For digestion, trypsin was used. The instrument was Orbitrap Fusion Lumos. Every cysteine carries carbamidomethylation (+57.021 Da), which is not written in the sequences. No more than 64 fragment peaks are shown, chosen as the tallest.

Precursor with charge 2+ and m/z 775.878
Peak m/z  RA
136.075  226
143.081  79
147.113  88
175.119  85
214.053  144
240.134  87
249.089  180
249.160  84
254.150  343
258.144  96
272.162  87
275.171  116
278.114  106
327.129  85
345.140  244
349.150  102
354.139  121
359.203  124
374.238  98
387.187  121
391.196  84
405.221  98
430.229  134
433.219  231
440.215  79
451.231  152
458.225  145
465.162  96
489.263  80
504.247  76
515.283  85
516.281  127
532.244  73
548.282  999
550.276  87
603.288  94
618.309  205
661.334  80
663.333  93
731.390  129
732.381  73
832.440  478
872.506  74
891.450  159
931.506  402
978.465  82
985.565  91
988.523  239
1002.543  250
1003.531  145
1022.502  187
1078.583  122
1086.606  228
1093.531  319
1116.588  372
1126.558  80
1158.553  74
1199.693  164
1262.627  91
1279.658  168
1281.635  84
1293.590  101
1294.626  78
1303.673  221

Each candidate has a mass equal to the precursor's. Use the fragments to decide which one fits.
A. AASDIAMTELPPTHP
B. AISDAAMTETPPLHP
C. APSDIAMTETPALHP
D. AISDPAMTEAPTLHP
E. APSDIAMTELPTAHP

Answer: A

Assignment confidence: 99%
Identified fragments: 451.231 is y4; 548.282 is y5; 891.450 is y8; 1022.502 is y9; 1093.531 is y10; 661.334 is y12 2+; 143.081 is b2; 345.140 is b4; 458.225 is b5; 433.219 is y4-H2O; 327.129 is b4-H2O; 440.215 is b5-H2O; 430.229 is a5; 387.187 is int ASDI